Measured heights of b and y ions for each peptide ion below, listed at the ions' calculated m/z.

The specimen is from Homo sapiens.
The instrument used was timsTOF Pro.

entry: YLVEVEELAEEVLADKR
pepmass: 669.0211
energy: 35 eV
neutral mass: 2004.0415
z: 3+
|| mass/charge || Relative intensity || Ion ||
|| 277.155 || 0.58 || b2 ||
|| 303.214 || 0.42 || y2 ||
|| 376.223 || 0.54 || b3 ||
|| 418.241 || 0.20 || y3 ||
|| 480.261 || 0.40 || y8++ ||
|| 489.278 || 0.65 || y4 ||
|| 505.266 || 0.78 || b4 ||
|| 602.362 || 0.24 || y5 ||
|| 604.334 || 0.58 || b5 ||
|| 636.843 || 0.82 || y11++ ||
|| 701.365 || 0.58 || y12++ ||
|| 701.430 || 0.33 || y6 ||
|| 750.899 || 0.60 || y13++ ||
|| 815.420 || 0.75 || y14++ ||
|| 830.473 || 0.58 || y7 ||
|| 864.954 || 0.87 || y15++ ||
|| 959.516 || 0.49 || y8 ||
|| 1030.553 || 1.00 || y9 ||
|| 1143.637 || 0.60 || y10 ||
|| 1272.679 || 0.34 || y11 ||

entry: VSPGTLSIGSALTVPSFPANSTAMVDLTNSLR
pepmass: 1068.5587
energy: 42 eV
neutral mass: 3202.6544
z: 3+
|| mass/charge || Relative intensity || Ion ||
|| 375.235 || 0.40 || y3 ||
|| 442.230 || 0.24 || b5 ||
|| 555.314 || 0.61 || b6 ||
|| 590.326 || 0.24 || y5 ||
|| 755.430 || 0.36 || b8 ||
|| 795.401 || 1.00 || y15++ ||
|| 812.451 || 0.30 || b9 ||
|| 818.437 || 0.36 || y7 ||
|| 917.505 || 0.41 || y8 ||
|| 960.978 || 0.44 || y18++ ||
|| 970.520 || 0.27 || b11 ||
|| 1010.512 || 0.48 || y19++ ||
|| 1048.546 || 0.52 || y9 ||
|| 1061.036 || 0.13 || y20++ ||
|| 1083.604 || 0.15 || b12 ||
|| 1119.583 || 0.44 || y10 ||
|| 1184.652 || 0.06 || b13 ||
|| 1220.630 || 0.33 || y11 ||
|| 1225.123 || 0.45 || y24++ ||
|| 1283.721 || 0.17 || b14 ||
|| 1421.705 || 0.17 || y13 ||
|| 1614.874 || 0.11 || b17 ||

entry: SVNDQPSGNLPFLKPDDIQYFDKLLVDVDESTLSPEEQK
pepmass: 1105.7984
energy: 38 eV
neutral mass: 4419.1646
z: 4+
|| mass/charge || Relative intensity || Ion ||
|| 275.171 || 0.46 || y2 ||
|| 416.178 || 0.87 || b4 ||
|| 544.236 || 0.54 || b5 ||
|| 630.309 || 0.71 || y5 ||
|| 717.341 || 0.95 || y6 ||
|| 830.425 || 0.61 || y7 ||
|| 931.473 || 1.00 || y8 ||
|| 965.504 || 0.96 || y17++ ||
|| 1018.505 || 0.59 || y9 ||
|| 1262.575 || 0.41 || y11 ||
|| 1413.682 || 0.88 || y24++ ||
|| 1423.224 || 0.31 || b25++ ||

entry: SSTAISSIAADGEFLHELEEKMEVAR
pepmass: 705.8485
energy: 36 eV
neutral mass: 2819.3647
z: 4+
|| mass/charge || Relative intensity || Ion ||
|| 246.156 || 0.70 || y2 ||
|| 276.119 || 0.63 || b3 ||
|| 303.157 || 0.07 || y5++ ||
|| 347.156 || 0.52 || b4 ||
|| 431.726 || 1.00 || y7++ ||
|| 460.240 || 0.49 || b5 ||
|| 474.267 || 0.57 || y4 ||
|| 547.272 || 0.77 || b6 ||
|| 605.308 || 0.27 || y5 ||
|| 617.311 || 0.62 || y10++ ||
|| 634.304 || 0.42 || b7 ||
|| 685.840 || 0.84 || y11++ ||
|| 742.382 || 0.66 || y12++ ||
|| 747.388 || 0.48 || b8 ||
|| 815.917 || 0.69 || y13++ ||
|| 862.445 || 0.84 || y7 ||
|| 908.949 || 0.83 || y15++ ||
|| 966.462 || 0.62 || y16++ ||
|| 991.488 || 0.29 || y8 ||
|| 1001.981 || 0.74 || y17++ ||
|| 1004.490 || 0.63 || b11 ||
|| 1037.499 || 0.88 || y18++ ||
|| 1104.572 || 0.59 || y9 ||
|| 1181.073 || 0.45 || y21++ ||
|| 1233.614 || 0.33 || y10 ||
|| 1370.673 || 0.46 || y11 ||

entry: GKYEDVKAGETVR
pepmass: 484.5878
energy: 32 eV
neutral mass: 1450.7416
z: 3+
|| mass/charge || Relative intensity || Ion ||
|| 375.235 || 0.80 || y3 ||
|| 478.230 || 0.50 || b4 ||
|| 561.299 || 0.83 || y5 ||
|| 632.336 || 0.26 || y6 ||
|| 633.820 || 1.00 || y11++ ||
|| 760.431 || 0.48 || y7 ||
|| 859.500 || 0.56 || y8 ||
|| 1103.569 || 0.81 || y10 ||

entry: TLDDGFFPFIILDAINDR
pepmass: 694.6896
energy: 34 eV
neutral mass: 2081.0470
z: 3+
|| mass/charge || Relative intensity || Ion ||
|| 404.189 || 0.88 || y3 ||
|| 517.273 || 0.29 || y4 ||
|| 588.310 || 0.54 || y5 ||
|| 643.859 || 0.98 || y11++ ||
|| 649.283 || 0.84 || b6 ||
|| 703.337 || 1.00 || y6 ||
|| 796.351 || 0.58 || b7 ||
|| 816.421 || 0.65 || y7 ||
|| 819.438 || 0.83 || y14++ ||
|| 893.404 || 0.66 || b8 ||
|| 929.505 || 0.69 || y8 ||
|| 1040.472 || 0.64 || b9 ||
|| 1286.710 || 0.46 || y11 ||

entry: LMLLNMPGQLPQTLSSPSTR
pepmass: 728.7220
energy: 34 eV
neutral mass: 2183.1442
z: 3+
|| mass/charge || Relative intensity || Ion ||
|| 537.283 || 0.93 || y10++ ||
|| 547.283 || 0.64 || y5 ||
|| 593.825 || 0.40 || y11++ ||
|| 634.315 || 0.60 || y6 ||
|| 747.400 || 0.48 || y7 ||
|| 848.447 || 0.86 || y8 ||
|| 976.506 || 0.46 || y9 ||
|| 1073.559 || 1.00 || y10 ||

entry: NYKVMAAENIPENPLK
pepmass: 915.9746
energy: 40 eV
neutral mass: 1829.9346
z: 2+
|| mass/charge || Relative intensity || Ion ||
|| 357.250 || 0.40 || y3 ||
|| 471.293 || 1.00 || y4 ||
|| 505.277 || 0.82 || b4 ||
|| 636.317 || 0.68 || b5 ||
|| 697.388 || 0.74 || y6 ||
|| 707.354 || 0.59 || b6 ||
|| 907.434 || 0.64 || b8 ||
|| 924.515 || 0.63 || y8 ||
|| 1021.477 || 0.09 || b9 ||
|| 1053.557 || 0.66 || y9 ||
|| 1124.595 || 0.22 || y10 ||
|| 1134.561 || 0.75 || b10 ||
|| 1326.672 || 0.34 || y12 ||